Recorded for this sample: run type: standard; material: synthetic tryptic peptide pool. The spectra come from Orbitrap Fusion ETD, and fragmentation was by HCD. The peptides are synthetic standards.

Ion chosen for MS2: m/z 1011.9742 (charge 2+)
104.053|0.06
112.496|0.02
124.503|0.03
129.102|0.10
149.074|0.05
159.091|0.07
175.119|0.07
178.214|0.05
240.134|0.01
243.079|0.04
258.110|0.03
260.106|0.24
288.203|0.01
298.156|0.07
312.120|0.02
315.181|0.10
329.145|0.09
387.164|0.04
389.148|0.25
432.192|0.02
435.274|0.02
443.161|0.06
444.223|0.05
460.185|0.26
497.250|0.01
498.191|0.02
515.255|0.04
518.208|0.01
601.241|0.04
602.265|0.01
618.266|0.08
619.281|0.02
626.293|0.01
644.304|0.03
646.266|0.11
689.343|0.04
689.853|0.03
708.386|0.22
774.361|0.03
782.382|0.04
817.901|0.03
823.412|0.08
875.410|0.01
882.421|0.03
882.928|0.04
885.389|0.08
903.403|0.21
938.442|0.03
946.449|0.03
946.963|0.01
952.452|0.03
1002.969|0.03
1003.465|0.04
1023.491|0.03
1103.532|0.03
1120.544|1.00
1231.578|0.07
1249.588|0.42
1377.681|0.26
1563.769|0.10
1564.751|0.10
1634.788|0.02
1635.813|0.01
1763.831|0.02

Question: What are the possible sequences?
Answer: MQEAWKEPAEDC(+57.02)LFLR, high, 99%

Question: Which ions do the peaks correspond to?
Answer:
ion	m/z
imm. M	104.053
imm. W	159.091
y1	175.119
b2-NH3	243.079
internal-QE	258.110
b2	260.106
y2	288.203
internal-WK	315.181
internal-QEA	329.145
internal-EAW	387.164
b3	389.148
a4	432.192
y3	435.274
b4-NH3	443.161
internal-WKE	444.223
b4	460.185
internal-EAWK	515.255
a5	618.266
b5	646.266
y11++	689.343
y11++ 13C	689.853
y5	708.386
b6	774.361
y12++	782.382
y13++	817.901
y6	823.412
a7	875.410
y14++	882.421
y14++ 13C	882.928
b7-H2O	885.389
b7	903.403
y15++	946.449
y15++ 13C	946.963
y7	952.452
p-H2O++	1002.969
p-NH3++	1003.465
y8	1023.491
y9	1120.544
y10-H2O	1231.578
y10	1249.588
y11	1377.681
y12	1563.769
y12 13C	1564.751
y13	1634.788
y13 13C	1635.813
y14	1763.831

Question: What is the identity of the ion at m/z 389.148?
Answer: m/z 389.148 is b3: the first 3 residues (MQE), charge 1+.

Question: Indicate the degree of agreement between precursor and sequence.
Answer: The m/z should be 1011.9742 in theory, so the error is 0.0 ppm.